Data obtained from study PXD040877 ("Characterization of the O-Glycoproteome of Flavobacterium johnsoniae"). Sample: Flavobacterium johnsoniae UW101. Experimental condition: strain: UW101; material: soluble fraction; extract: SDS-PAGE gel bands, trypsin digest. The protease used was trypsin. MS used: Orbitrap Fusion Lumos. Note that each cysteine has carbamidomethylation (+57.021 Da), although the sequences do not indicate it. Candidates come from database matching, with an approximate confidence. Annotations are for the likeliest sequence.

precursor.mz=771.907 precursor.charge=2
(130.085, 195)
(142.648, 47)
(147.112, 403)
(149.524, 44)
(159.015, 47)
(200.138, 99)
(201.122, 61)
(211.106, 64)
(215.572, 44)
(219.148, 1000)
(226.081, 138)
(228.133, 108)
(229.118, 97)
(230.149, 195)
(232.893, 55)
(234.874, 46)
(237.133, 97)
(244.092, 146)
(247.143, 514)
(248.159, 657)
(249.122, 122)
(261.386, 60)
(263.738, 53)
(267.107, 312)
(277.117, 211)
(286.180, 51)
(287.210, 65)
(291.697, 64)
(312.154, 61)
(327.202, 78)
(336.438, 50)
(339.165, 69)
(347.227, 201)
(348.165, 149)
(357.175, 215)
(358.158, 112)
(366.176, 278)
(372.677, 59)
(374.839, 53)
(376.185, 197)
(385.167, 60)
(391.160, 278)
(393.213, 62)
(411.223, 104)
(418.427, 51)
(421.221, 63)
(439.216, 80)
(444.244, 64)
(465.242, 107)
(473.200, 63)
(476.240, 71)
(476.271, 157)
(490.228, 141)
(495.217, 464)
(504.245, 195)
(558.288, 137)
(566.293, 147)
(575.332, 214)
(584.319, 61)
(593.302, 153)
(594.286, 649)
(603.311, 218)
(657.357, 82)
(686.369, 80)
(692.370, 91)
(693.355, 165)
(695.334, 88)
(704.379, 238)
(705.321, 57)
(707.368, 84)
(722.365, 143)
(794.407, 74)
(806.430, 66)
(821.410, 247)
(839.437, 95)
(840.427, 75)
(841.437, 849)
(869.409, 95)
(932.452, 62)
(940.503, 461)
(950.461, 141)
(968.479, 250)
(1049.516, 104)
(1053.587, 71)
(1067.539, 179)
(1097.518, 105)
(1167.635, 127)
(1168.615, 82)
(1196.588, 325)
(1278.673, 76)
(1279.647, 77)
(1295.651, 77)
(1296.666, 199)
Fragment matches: 219.148 is a2; 841.437 is y7; 248.159 is y2; 247.143 is b2; 495.217 is int HEVE; 940.503 is y8; 147.112 is y1; 1196.588 is b10; 267.107 is int HE; 366.176 is int VHE; 391.160 is int FEN; 968.479 is b8; 704.379 is y6; 603.311 is b5; 357.175 is int ENL; 575.332 is y5; 277.117 is int FE; 347.227 is y3; 1296.666 is y11; 376.185 is b3; 130.085 is y1-17; 504.245 is int FENL; 230.149 is y2-18; 1067.539 is b9; 476.271 is y4; 348.165 is int VHE-18; 244.092 is int EN; 490.228 is b4; 950.461 is b8-18; 226.081 is int EN-18; 1167.635 is y10; 249.122 is int FE-28; 358.158 is int EVE; 228.133 is int NL; 465.242 is int VHEV; 200.138 is int NL-28; 237.133 is int VH; 229.118 is int EV; 839.437 is b7; 686.369 is y6-18; 327.202 is int NLV; 1279.647 is y11-17; 1295.651 is b11; 1278.673 is y11-18; 1053.587 is y9; 339.165 is int ENL-18; 211.106 is int EV-18; 421.221 is y7^2+; 473.200 is b4-17; 201.122 is int VT; 584.319 is y10^2+
Best match: VFENLVHEVEVTK
Posterior probability: 0.99
Modified residues: none; Chemical formula: C70H111N17O22; Calculated monoisotopic mass: 1541.8090 Da; Explained intensity: 73%; Backbone bonds with an ion: 11 of 12; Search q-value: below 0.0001; Protein: alpha-L-rhamnosidase (Fjoh_4080, A5FCI1); Observed mass: 1541.799 Da